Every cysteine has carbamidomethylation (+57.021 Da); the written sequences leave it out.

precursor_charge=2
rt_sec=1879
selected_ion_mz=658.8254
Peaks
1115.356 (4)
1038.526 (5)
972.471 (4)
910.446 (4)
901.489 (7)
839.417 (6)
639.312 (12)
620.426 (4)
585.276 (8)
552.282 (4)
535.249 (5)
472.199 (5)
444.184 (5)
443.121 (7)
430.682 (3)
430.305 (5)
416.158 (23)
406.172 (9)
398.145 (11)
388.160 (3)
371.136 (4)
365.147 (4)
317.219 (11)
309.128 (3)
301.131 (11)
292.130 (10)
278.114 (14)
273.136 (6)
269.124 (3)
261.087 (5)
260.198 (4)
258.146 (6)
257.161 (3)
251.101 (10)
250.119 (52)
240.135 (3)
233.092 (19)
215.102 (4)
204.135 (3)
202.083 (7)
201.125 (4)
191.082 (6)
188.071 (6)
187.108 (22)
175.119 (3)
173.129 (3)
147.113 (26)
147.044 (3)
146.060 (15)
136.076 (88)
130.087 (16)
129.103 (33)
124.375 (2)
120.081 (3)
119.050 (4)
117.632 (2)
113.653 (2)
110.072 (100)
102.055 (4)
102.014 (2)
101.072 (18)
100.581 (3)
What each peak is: y1 +K 147.113, y2 +L 260.198, y3 +G 317.219, y4 +L 430.305, y8 901.489, b3 +DYH 416.158, y1-H2O 129.103, y1-NH3 130.087, b2-H2O 261.087, b3-H2O 398.145, a2 251.101, a3 388.160, int(YH-CO) 273.136, int(YH) 301.131, int(HYGN) 472.199, immonium H 110.072, immonium Y 136.076
Top hit: DYHYGNHLGLK, probability 99%
PTMs: none; Molecular formula: C60H85N17O17; Calculated monoisotopic mass: 1315.6309 Da; Mass error: +4.0 ppm; Matched intensity: 53%; Cleavages seen: 5 of 10; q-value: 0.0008; From protein: Flagellar filament outer layer protein FlaA (FUT82_03555, A0A0B7GZY4); Protein positions: 196-206; Precursor neutral mass: 1315.636 Da
Likely co-fragmented peptide: NYQASISNYQK [z=2] - b2 278.114, b3 406.172, y4 552.282, y5 639.312, y9 1038.526

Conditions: Protein digestion was performed with trypsin. Instrument = Q Exactive.